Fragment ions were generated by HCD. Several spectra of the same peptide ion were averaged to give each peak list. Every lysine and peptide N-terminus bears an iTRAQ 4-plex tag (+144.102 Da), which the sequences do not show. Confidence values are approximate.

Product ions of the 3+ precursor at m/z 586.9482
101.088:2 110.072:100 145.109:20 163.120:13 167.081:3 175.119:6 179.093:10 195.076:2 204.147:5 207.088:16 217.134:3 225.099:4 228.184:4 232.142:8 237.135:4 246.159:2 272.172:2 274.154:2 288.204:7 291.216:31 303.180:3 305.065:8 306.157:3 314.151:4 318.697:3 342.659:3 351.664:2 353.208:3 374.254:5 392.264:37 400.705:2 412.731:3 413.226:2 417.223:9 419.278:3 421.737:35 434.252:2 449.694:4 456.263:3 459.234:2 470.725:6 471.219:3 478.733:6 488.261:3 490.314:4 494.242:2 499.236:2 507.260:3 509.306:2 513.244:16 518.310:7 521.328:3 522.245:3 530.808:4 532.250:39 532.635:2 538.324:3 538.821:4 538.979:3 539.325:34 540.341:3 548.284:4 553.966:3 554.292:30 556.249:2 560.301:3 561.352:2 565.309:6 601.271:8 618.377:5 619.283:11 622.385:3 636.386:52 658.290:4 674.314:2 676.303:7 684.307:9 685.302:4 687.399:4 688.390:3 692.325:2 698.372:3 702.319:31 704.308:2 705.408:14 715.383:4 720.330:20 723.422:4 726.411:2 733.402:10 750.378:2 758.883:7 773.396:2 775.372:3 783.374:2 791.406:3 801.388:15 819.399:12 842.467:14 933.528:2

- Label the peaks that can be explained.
  imm H = 110.072, y4 = 636.386, b4 = 532.250, y2 = 392.264, y6-H3PO4^2+ = 421.737, b6-H2O = 702.319, y1 = 291.216, precursor-H3PO4^3+ = 554.292, tag ion = 145.109, b6 = 720.330, b9-H3PO4^2+ = 513.244, b7-H2O = 801.388, y5-H3PO4 = 705.408, y6-H3PO4 = 842.467, b7 = 819.399, b5 = 619.283, b3 = 417.223, b5-H2O = 601.271, HS[Phospho] internal = 305.065, b1 = 232.142, y6^2+ = 470.725, y9-H3PO4^2+ = 565.309, b8^2+ = 478.733, a1 = 204.147, y2-H2O = 374.254, y4-H2O = 618.377, VH internal = 237.135, b2 = 303.180, a7 = 791.406, y3-H2O = 521.328, y4^2+ = 318.697, y6^2+ iso1 = 471.219, y5-H3PO4^2+ = 353.208

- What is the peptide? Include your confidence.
  SANDSTVHS[Phospho]PFTK
Certainty: very high

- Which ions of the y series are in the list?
  y1, y2, y4 and y6.

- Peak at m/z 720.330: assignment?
  m/z 720.330 corresponds to b6, i.e. the first 6 residues (SANDST), charge 1+.